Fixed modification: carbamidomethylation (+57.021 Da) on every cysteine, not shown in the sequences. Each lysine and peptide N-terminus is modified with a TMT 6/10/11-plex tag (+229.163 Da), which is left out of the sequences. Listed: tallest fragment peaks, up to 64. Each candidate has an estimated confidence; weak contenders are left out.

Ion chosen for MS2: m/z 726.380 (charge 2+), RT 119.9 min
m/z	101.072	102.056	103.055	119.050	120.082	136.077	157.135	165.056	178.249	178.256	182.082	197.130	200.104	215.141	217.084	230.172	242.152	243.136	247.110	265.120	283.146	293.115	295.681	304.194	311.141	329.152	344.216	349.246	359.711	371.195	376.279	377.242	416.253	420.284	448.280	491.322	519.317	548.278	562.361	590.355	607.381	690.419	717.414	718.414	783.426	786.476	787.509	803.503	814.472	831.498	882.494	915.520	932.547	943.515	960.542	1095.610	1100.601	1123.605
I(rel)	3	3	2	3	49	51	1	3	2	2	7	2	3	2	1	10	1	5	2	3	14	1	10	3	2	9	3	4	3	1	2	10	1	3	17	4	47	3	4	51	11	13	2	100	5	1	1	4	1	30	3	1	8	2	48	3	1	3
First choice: FAAAQLEYFY
Certainty: 99%
Elemental formula: C69[13C]4H99N12[15N]O18; Calculated monoisotopic mass: 1450.7336 Da; Share of listed intensity explained: 86%; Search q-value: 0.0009; Precursor neutral mass: 1450.745 Da; Specificity: one end was not made by the enzyme; Residues whose order the peaks leave open: none
Fragment matches:
- Q immonium, 101.072
- E immonium, 102.056
- F immonium, 120.082
- Y immonium, 136.077
- y1, 182.082
- int AQ, 200.104
- int LE-CO, 215.141
- whole tag, 230.172
- int QL, 242.152
- int LE, 243.136
- int EY-CO, 265.120
- int EY, 293.115
- y2-H2O, 311.141
- y2, 329.152
- a1, 349.246
- int QLE, 371.195
- b1, 377.242
- a2, 420.284
- b2, 448.280
- a3, 491.322
- b3, 519.317
- a4, 562.361
- b4, 590.355
- a5, 690.419
- b5, 718.414
- a6, 803.503
- b6-NH3, 814.472
- b6, 831.498
- a7, 932.547
- b7-NH3, 943.515
- b7, 960.542
- a8, 1095.610
- b8, 1123.605

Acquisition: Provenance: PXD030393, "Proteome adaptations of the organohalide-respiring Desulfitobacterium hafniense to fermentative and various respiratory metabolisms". The sample material stems from Desulfitobacterium hafniense DCB-2. Conditions of this sample: strain: DCB-2; material: cells; extract: OFF-Gel peptide fraction; fraction: 01. Digested with trypsin. Instrument: Orbitrap Fusion Lumos; fragmentation: HCD.